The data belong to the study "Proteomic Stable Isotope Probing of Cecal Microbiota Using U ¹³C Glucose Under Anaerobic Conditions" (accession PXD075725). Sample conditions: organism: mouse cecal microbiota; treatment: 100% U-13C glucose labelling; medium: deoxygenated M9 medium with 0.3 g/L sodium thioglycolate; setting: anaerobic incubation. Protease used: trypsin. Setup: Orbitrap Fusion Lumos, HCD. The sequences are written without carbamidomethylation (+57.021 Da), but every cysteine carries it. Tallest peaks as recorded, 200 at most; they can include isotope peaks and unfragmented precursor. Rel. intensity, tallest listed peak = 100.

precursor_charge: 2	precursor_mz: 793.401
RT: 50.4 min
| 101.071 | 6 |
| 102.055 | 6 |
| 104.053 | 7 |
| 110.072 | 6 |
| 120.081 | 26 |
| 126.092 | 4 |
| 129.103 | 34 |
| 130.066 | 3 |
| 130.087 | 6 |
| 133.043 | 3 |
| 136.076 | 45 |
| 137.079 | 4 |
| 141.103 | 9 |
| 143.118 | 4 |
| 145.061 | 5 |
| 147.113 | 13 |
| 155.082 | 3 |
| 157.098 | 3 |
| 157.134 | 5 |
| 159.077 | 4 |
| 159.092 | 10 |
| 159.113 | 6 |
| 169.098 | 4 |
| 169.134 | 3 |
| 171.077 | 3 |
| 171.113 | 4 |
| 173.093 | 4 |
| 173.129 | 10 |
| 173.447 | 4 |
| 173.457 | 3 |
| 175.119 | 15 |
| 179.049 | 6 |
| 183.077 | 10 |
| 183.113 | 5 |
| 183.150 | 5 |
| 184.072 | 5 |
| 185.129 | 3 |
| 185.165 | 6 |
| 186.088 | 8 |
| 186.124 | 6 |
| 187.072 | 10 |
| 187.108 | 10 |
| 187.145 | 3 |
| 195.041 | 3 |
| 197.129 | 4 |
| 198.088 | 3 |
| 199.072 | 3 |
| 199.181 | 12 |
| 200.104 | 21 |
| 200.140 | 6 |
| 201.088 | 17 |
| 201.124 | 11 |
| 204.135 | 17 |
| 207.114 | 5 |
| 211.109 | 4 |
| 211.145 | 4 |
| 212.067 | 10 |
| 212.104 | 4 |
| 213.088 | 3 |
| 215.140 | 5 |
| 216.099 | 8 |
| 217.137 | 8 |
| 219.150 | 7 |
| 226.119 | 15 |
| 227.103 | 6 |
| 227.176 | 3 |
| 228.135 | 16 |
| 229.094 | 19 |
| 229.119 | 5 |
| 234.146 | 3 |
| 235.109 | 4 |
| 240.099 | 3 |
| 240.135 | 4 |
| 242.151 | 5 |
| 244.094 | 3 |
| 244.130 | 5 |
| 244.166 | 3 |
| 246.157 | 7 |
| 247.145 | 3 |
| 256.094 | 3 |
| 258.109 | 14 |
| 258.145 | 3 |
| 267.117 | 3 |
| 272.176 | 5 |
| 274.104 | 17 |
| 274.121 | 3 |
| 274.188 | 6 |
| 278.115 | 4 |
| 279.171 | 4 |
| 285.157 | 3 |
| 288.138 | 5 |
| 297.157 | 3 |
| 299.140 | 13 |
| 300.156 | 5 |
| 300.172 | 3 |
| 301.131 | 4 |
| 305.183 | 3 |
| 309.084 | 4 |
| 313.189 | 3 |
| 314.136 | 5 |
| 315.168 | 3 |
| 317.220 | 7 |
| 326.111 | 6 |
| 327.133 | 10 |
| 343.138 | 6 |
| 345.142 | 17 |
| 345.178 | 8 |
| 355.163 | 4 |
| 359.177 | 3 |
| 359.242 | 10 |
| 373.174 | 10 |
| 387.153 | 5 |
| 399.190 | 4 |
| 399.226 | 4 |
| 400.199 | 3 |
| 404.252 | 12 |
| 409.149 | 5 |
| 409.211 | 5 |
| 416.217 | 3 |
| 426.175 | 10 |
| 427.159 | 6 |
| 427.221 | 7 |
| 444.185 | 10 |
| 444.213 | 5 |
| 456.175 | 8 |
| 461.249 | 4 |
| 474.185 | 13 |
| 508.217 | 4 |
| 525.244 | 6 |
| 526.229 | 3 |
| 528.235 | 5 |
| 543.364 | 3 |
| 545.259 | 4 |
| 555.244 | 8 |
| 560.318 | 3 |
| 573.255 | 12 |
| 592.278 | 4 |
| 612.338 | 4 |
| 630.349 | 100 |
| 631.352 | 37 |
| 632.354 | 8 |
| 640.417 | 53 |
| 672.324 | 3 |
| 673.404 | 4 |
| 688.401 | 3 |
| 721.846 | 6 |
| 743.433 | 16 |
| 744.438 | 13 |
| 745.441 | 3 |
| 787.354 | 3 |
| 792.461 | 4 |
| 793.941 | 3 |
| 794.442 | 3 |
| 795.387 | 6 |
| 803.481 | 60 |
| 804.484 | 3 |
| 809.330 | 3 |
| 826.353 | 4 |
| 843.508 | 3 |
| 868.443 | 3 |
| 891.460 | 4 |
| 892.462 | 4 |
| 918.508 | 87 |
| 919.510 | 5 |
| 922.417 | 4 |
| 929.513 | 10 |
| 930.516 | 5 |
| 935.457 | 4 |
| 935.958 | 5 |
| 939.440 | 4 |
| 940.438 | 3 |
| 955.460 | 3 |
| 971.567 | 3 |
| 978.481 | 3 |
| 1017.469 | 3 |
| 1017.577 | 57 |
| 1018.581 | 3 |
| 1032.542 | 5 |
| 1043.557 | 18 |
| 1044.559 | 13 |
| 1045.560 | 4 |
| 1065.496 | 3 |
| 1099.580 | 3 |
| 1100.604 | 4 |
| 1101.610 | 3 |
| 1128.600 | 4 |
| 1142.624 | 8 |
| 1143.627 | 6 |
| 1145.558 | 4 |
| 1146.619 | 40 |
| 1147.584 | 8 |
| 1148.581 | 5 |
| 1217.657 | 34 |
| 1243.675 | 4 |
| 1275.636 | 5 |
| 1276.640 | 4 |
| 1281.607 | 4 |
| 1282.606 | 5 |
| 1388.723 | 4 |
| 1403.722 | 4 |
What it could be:
#1 NNNTVNWIPESIGK (0.99)
Modifications: none
Chemical formula: C69H108N20O23
Monoisotopic mass: 1584.7896 Da
Share of listed intensity explained: 29%
Bonds covered: 11 of 13
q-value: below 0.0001
Neutral mass: 1584.787 Da
Order taken from the database: P9-E10
Fragment assignments:
147.113 → y1
204.135 → y2
317.220 → y3
404.252 → y4
630.349 → y6
743.433 → y7
929.513 → y8
1043.557 → y9
1142.624 → y10
1243.675 → y11
229.094 → b2
343.138 → b3
444.185 → b4
129.103 → y1-H2O
130.087 → y1-NH3
186.124 → y2-H2O
187.108 → y2-NH3
612.338 → y6-H2O
212.067 → b2-NH3
326.111 → b3-NH3
426.175 → b4-H2O
427.159 → b4-NH3
525.244 → b5-H2O
526.229 → b5-NH3
826.353 → b7-NH3
939.440 → b8-NH3
240.135 → int SIG-H2O
258.145 → int SIG
297.157 → int NTV-H2O
314.136 → int PES
315.168 → int NTV
400.199 → int VNW
427.221 → int IPES
102.055 → imm(E)
159.092 → imm(W)
631.352 → y6 iso1
632.354 → y6 iso2
744.438 → y7 iso1
745.441 → y7 iso2
930.516 → y8 iso1
940.438 → b8-NH3 iso1
1044.559 → y9 iso1
1045.560 → y9 iso2
1143.627 → y10 iso1